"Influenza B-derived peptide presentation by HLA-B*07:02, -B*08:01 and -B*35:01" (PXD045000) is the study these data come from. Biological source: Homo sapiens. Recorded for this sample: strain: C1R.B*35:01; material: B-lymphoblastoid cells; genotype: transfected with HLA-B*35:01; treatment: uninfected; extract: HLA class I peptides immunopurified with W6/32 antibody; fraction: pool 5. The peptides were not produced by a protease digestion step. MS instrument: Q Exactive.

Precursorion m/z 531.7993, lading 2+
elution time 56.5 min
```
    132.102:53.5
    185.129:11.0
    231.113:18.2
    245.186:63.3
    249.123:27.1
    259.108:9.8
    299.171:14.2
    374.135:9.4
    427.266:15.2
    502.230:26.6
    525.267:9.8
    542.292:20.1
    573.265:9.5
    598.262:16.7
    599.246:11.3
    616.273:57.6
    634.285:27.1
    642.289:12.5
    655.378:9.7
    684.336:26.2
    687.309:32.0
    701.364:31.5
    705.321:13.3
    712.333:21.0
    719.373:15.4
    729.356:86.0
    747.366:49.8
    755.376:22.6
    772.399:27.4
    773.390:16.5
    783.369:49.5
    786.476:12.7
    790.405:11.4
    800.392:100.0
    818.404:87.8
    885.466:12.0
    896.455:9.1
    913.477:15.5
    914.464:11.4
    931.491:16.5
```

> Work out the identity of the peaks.
m/z 132.102: y1
m/z 245.186: y2
m/z 786.476: y7
m/z 634.285: b5
m/z 747.366: b6
m/z 818.404: b7
m/z 931.491: b8
m/z 259.108: b2-H2O
m/z 374.135: b3-H2O
m/z 502.230: b4-H2O
m/z 616.273: b5-H2O
m/z 729.356: b6-H2O
m/z 800.392: b7-H2O
m/z 913.477: b8-H2O
m/z 914.464: b8-NH3
m/z 249.123: a2
m/z 719.373: a6
m/z 790.405: a7
m/z 185.129: int(IA)
m/z 299.171: int(NIA)
m/z 427.266: int(KNIA)

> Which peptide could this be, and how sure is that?
EFDKNIALL
Reliability: confident
Close rivals: none